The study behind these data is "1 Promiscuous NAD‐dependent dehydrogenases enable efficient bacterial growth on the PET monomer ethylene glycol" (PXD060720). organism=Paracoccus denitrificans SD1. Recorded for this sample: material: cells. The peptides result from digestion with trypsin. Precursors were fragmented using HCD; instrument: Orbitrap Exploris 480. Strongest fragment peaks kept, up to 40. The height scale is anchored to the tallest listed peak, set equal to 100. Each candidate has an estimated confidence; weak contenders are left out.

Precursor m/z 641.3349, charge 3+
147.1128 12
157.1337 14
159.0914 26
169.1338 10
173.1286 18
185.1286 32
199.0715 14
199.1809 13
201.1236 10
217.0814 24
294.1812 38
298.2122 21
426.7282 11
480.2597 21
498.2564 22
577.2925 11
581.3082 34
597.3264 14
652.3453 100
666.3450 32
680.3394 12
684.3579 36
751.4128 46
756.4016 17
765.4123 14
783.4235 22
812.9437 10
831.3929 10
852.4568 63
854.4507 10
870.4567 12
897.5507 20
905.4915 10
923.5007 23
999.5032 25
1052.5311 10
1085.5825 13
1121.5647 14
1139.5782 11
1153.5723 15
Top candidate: VPTLGESVSEATVATWFK [0.95]
Theoretical neutral mass: 1920.9833 Da; Precursor error: -0.2 ppm; Backbone bonds with an ion: 12 of 17; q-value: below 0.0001; From protein: Dihydrolipoyllysine-residue succinyltransferase component of 2-oxoglutarate dehydrogenase complex (Pden_0554, A1AZH2); Location: 7-24; Species: Paracoccus denitrificans; Residues whose order the peaks leave open: V1-E6
Fragment annotation:
y1 147.1128
y2 294.1812
y3 480.2597
y4 581.3082
y5 652.3453
y6 751.4128
y7 852.4568
y7^2 426.7282
y8 923.5007
y9 1052.5311
y10 1139.5782
b6 597.3264
b7 684.3579
b8 783.4235
b9 870.4567
b10 999.5032
y8-H2O 905.4915
y10-H2O 1121.5647
b7-H2O 666.3450
b8-H2O 765.4123
b12-H2O 1153.5723
a2 169.1338
internal TV-CO 173.1286
internal ES-H2O 199.0715
internal TV 201.1236
internal ES 217.0814
internal PTLGE 498.2564
imm. W 159.0914